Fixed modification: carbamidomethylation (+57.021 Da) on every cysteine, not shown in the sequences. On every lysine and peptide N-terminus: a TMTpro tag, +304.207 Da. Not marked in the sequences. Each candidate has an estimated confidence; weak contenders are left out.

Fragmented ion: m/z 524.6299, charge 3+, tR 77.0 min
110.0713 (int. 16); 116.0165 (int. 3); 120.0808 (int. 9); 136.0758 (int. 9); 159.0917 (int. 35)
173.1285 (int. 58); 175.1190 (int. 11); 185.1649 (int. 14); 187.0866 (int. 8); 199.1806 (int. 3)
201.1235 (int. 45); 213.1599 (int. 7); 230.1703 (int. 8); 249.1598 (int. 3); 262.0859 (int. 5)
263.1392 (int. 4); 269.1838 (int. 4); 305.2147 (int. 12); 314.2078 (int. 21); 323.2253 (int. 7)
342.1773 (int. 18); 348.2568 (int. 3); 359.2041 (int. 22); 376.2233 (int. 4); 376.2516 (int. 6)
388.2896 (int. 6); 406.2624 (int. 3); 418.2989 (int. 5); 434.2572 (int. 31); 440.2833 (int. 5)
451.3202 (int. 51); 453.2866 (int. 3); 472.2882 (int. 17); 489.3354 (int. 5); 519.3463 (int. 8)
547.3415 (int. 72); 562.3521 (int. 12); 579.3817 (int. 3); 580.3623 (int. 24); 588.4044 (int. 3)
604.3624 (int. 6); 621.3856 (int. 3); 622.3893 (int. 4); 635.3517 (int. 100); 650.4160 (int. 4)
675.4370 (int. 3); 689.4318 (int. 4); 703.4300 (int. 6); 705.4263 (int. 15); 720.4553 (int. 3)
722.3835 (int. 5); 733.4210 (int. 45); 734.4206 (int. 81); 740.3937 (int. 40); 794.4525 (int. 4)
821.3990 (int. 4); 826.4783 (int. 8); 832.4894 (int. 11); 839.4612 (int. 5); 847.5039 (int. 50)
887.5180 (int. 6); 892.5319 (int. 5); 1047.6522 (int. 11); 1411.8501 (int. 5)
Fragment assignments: 159.0917 = imm(W); 305.2147 = whole tag; 406.2624 = a1; 434.2572 = b1; 451.3202 = y1; 519.3463 = a2; 547.3415 = b2; 562.3521 = y2-H2O; 580.3623 = y2; 705.4263 = a3; 722.3835 = y3-H2O; 733.4210 = b3; 740.3937 = y3; 832.4894 = b4; 839.4612 = y4
Assignment: ELWVCEK (likely, 70%); EIWVCEK (unlikely, 25%)
Leucine and isoleucine cannot be told apart here.

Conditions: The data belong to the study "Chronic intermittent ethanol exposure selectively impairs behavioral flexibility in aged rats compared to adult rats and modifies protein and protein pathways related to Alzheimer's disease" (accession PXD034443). Biological source: Rattus norvegicus. Sample details: material: hippocampus; time: young adult (8 weeks old at start); tmt mix: ethanol gavage and water gavage rats; fraction: 4. The proteins underwent trypsin digestion. Source instrument: Q Exactive HF.